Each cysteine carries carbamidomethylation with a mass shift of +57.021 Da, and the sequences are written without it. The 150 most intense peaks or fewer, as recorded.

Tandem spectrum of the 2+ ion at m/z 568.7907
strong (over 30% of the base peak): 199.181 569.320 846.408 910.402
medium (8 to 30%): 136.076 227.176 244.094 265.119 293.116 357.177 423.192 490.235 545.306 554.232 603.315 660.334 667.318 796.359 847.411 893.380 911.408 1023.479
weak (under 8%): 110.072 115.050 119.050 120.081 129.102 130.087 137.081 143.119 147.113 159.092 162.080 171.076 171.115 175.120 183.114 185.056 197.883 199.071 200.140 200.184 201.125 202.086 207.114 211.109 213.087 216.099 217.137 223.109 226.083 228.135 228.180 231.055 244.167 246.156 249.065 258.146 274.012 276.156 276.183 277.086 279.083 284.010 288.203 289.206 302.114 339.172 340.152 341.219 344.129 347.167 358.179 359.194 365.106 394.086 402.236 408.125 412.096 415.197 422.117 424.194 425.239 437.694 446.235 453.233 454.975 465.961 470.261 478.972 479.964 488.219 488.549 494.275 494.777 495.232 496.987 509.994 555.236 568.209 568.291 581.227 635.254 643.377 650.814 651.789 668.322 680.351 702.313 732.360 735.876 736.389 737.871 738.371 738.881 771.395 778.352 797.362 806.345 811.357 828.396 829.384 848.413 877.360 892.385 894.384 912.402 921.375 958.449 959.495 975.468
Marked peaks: 129.102 is y1-H2O, 130.087 is y1-NH3, 147.113 is y1, 199.181 is a2, 200.140 is int. IN-CO, 200.184 is a2 M+1, 216.099 is int. NE-CO, 226.083 is int. NE-H2O, 227.176 is b2, 228.135 is int. IN, 228.180 is b2 M+1, 244.094 is int. NE, 258.146 is y2-H2O, 276.156 is y2, 277.086 is int. M(+15.99)E, 279.083 is int. MM(+15.99), 341.219 is b3, 357.177 is int. INE, 358.179 is int. INE M+1, 359.194 is y3-CH4SO, 408.125 is int. MM(+15.99)E, 423.192 is y3, 424.194 is y3 M+1, 453.233 is b4-NH3, 470.261 is b4, 488.219 is int. NELM, 490.235 is y4-CH4SO, 554.232 is y4, 555.236 is y4 M+1, 603.315 is y5-CH4SO, 667.318 is y5, 668.322 is y5 M+1, 732.360 is y6-CH4SO, 778.352 is y6-H2O, 796.359 is y6, 797.362 is y6 M+1, 846.408 is y7-CH4SO, 847.411 is y7-CH4SO M+1, 848.413 is y7-CH4SO M+2, 892.385 is y7-H2O, 893.380 is y7-NH3, 894.384 is y7-NH3 M+1, 910.402 is y7, 911.408 is y7 M+1, 959.495 is y8-CH4SO, 1023.479 is y8
Top hit: LINELMM(+15.99)EK, almost certain, 98%
Molecular formula: C48H85N11O16S2
Precursor error: +4.5 ppm
Intensity explained: 65%
Bonds covered: 8 of 8
Species: Homo sapiens
Observed mass: 1135.567 Da

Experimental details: The sample was taken from Homo sapiens. Fragmentation was done with HCD.